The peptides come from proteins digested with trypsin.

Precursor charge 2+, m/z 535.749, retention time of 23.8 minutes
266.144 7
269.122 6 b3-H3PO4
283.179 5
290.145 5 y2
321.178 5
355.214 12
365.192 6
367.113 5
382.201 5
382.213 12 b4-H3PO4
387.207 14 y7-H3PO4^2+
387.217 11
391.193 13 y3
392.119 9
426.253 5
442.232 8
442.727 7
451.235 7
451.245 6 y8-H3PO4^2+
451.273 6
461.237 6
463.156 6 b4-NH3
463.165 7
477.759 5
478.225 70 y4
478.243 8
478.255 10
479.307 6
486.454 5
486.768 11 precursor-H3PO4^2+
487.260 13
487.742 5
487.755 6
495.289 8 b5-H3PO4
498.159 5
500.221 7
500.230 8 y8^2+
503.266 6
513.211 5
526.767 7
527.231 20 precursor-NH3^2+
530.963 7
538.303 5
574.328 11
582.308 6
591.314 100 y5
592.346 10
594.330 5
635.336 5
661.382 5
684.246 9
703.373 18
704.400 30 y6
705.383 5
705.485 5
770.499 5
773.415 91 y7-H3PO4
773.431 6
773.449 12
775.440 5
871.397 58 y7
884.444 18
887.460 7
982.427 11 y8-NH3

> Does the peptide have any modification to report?
Yes, as follows: phosphorylation on S3.

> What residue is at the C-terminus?
Arginine, i.e. R.

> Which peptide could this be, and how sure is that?
AQS(+79.97)LLSTDR
Match probability: 99%

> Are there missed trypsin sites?
Zero missed sites.